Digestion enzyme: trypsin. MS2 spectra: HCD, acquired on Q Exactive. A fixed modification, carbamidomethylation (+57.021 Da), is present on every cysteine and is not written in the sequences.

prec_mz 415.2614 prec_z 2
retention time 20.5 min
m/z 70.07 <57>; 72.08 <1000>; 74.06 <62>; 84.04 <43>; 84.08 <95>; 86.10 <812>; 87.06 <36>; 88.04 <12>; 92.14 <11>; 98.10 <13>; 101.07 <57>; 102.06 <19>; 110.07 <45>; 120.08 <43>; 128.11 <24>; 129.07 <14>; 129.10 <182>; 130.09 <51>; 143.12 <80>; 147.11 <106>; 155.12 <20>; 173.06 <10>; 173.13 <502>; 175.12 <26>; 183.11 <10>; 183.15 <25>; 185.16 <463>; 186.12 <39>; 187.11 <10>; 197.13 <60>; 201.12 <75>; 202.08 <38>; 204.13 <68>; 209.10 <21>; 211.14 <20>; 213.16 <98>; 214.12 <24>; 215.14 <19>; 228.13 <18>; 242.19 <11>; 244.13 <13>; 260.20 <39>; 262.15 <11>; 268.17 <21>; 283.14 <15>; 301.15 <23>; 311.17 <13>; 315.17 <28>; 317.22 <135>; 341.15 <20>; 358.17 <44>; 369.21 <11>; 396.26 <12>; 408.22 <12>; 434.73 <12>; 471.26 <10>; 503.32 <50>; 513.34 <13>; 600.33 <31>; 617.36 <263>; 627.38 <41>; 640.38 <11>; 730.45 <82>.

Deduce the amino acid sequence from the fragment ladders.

For the precursor at m/z 415.2614 in charge state 2+, the neutral mass is 828.508 Da.

Reading the y ions from the C-terminus, with water plus a proton (19.018) as the start:
y1 147.11: +128.09 = K
y2 260.20: +113.09 = L/I
y3 317.22: +57.02 = G
y5 503.32: +186.10 = a gap that may be S + V (this step gives no order)
y6 617.36: +114.04 = N
y7 730.45: +113.09 = L/I
Remainder from the last y ion to MH+: 99.07 = V

These steps get as far as VLN[gap 186.10]GLK, leaving the gaps open. I and L are not distinguished.

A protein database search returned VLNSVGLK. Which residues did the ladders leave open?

Gap 186.10 -> SV (186.100)
The peptide's calculated mass is 828.507 Da.

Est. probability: 99%
Peaks accounted for: 72.08 -> immonium V; 84.08 -> immonium K-NH3; 86.10 -> immonium L/I; 87.06 -> immonium N; 129.10 -> y1-H2O; 130.09 -> y1-NH3; 147.11 -> y1; 185.16 -> a2; 187.11 -> internal SV; 202.08 -> internal NS; 213.16 -> b2; 228.13 -> internal LN; 242.19 -> y2-H2O; 244.13 -> internal SVG; 260.20 -> y2; 283.14 -> internal NSV-H2O; 301.15 -> internal NSV; 315.17 -> internal LNS; 317.22 -> y3; 358.17 -> internal NSVG; 503.32 -> y5; 600.33 -> y6-NH3; 617.36 -> y6; 730.45 -> y7